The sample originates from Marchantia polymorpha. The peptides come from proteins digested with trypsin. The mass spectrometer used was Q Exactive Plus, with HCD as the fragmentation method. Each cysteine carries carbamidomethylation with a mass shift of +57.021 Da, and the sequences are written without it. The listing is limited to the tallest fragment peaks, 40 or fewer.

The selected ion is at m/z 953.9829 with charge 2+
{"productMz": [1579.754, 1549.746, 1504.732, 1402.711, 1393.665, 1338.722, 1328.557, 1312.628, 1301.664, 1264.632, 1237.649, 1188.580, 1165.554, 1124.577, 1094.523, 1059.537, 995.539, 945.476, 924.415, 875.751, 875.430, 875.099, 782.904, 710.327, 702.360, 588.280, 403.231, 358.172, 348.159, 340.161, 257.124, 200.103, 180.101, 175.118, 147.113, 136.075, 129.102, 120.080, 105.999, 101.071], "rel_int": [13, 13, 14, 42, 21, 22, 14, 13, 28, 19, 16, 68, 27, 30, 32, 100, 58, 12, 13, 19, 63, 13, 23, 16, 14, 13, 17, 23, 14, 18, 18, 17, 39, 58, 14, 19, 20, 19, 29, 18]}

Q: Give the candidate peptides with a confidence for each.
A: AGQTFTIEPM[+15.9949]INAGVWR
Est. probability: 0.90
Not ruled out: nothing close

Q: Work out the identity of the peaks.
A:
1059.537: y9
1188.580: y10
995.539: y9-64
175.118: y1
1402.711: y12
1124.577: y10-64
1301.664: y11
358.172: b4
1338.722: y12-64
120.080: imm F
340.161: b4-18
257.124: b3
101.071: a2
702.360: y6
588.280: b6-18

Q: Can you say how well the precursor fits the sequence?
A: The calculated m/z equals 953.9776; accordingly, the error equals +5.5 ppm.

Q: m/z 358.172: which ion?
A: What appears at m/z 358.172 is b4, namely the first 4 residues (AGQT), charge 1+.

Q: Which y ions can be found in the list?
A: y1, y6, y9, y10, y11 and y12.

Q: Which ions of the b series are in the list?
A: b3 and b4.